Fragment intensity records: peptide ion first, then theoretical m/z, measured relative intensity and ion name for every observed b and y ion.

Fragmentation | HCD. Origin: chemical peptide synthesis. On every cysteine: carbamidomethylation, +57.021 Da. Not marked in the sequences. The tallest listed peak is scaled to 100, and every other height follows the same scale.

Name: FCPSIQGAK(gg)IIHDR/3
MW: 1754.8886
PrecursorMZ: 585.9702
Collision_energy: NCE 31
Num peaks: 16
175.119 9 y1
290.146 4 y2
308.106 20 b2
427.205 11 y3
483.778 2 y7^2+
512.288 7 y8^2+
540.289 13 y4
576.318 6 y9^2+
632.860 12 y10^2+
653.373 9 y5
665.353 4 b11^2+
676.376 13 y11^2+
724.902 100 y12^2+
895.511 9 y6
1023.569 23 y8
1151.628 8 y9

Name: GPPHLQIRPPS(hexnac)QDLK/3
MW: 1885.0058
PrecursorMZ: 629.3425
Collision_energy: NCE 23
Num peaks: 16
147.113 3 y1
155.081 20 b2
260.197 51 y2
389.193 3 b4
502.277 3 b5
572.304 4 y8^2+
628.846 63 y9^2+
630.336 3 b6
692.875 11 y10^2+
743.420 3 b7
749.417 14 y11^2+
756.402 2 b12^2+
813.915 63 b13^2+
817.947 22 y12^2+
866.473 100 y13^2+
870.457 7 b14^2+

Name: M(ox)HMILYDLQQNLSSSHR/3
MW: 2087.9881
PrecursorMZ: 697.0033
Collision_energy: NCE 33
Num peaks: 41
175.119 31 y1
285.102 42 b2
287.141 3 y5^2+
312.178 9 y2
343.683 3 y6^2+
399.210 12 y3
400.704 3 y7^2+
403.190 2 b6^2+
416.142 41 b3
460.704 13 b7^2+
464.733 5 y8^2+
486.242 31 y4
517.246 6 b8^2+
528.763 1 y9^2+
529.226 46 b4
573.274 100 y5
581.275 3 b9^2+
585.305 4 y10^2+
642.310 53 b5
642.818 3 y11^2+
645.305 5 b10^2+
686.358 48 y6
702.326 4 b11^2+
724.350 6 y12^2+
758.868 2 b12^2+
780.892 6 y13^2+
800.401 71 y7
805.374 19 b6
837.434 5 y14^2+
902.954 3 y15^2+
920.400 72 b7
928.460 60 y8
971.484 2 y16^2+
1033.484 21 b8
1056.518 18 y9
1161.543 10 b9
1169.602 3 y10
1284.629 2 y11
1289.602 2 b10
1403.645 1 b11
1447.692 3 y12

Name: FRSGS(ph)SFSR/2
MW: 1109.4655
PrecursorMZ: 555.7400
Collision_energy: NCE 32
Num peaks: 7
175.119 100 y1
262.151 37 y2
304.177 61 b2
391.209 17 b3
409.219 100 y3
448.230 20 b4
807.303 33 y7

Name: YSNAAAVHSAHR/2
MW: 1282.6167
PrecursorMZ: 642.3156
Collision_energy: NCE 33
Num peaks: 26
175.119 26 y1
251.103 12 b2
312.178 11 y2
353.691 4 y6^2+
365.146 26 b3
383.215 16 y3
389.209 9 y7^2+
424.728 17 y8^2+
436.183 18 b4
460.246 18 y9^2+
470.247 44 y4
507.220 12 b5
517.268 41 y10^2+
560.784 49 y11^2+
578.257 12 b6
607.306 100 y5
677.325 5 b7
706.374 65 y6
777.411 92 y7
814.384 9 b8
848.449 79 y8
919.486 29 y9
972.453 3 b10
1033.529 20 y10
1109.512 5 b11
1120.561 6 y11

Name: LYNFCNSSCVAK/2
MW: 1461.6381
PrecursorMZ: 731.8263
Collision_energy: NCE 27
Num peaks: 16
147.113 18 y1
218.150 20 y2
277.155 32 b2
317.218 9 y3
391.198 41 b3
477.249 10 y4
536.731 10 y9^2+
538.266 14 b4
564.281 10 y5
593.753 12 y10^2+
651.313 12 y6
675.284 15 y11^2+
765.356 45 y7
925.387 100 y8
1072.455 59 y9
1186.498 87 y10

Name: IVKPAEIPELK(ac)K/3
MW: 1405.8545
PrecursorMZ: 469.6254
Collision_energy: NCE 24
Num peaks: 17
147.113 1 y1
213.160 4 b2
317.218 3 y2
319.697 8 b6^2+
328.703 100 y5^2+
376.239 5 b7^2+
385.245 3 y6^2+
430.302 7 y3
533.811 2 y9^2+
559.345 9 y4
597.858 11 y10^2+
638.387 55 b6
647.392 4 y11^2+
656.398 80 y5
751.471 19 b7
769.482 1 y6
1066.614 2 y9